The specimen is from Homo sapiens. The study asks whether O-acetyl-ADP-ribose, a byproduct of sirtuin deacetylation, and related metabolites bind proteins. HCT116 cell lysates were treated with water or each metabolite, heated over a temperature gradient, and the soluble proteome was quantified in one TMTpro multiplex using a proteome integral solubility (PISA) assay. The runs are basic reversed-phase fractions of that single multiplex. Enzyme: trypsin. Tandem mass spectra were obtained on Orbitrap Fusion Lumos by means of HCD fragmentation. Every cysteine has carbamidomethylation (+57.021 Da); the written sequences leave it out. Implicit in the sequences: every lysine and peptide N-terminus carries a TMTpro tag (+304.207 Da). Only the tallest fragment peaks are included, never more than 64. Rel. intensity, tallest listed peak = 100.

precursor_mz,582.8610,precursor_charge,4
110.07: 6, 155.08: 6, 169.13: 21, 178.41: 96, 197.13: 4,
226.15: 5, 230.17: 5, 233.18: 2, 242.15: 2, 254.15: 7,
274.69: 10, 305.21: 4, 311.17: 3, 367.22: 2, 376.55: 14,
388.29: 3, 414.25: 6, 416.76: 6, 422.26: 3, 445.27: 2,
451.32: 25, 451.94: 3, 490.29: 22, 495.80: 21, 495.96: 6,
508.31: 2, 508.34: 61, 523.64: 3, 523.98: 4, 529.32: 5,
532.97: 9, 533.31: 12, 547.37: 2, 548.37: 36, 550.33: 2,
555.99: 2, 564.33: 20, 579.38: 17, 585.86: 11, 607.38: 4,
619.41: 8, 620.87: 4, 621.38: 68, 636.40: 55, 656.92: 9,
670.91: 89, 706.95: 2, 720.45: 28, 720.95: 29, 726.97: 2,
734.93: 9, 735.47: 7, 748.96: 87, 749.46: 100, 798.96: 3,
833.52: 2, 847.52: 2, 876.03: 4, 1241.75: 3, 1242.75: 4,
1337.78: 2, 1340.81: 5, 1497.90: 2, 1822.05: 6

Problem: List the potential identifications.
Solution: TVRPGELLAVVGPVGAGK
Certainty: 0.99

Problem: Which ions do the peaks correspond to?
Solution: y1 451.32; y2 508.34; y3 579.38; y4 636.40; y5 735.47; y6++ 416.76; y7++ 445.27; b7++ 529.32; b8++ 585.86; b9 1241.75; b9++ 621.38; b10 1340.81; b10++ 670.91; b11++ 720.45; b12++ 748.96; int(PG) 155.08; int(PV-CO) 169.13; int(PV) 197.13; int(VGP) 254.15; int(GPVG) 311.17; intact tag 305.21; b11++ 13C 720.95; b12++ 13C 749.46; b9 13C 1242.75

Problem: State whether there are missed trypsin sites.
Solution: Missed cleavages: none.

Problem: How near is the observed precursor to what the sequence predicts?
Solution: Using the theoretical m/z of 582.8619, one obtains an error of -1.6 ppm.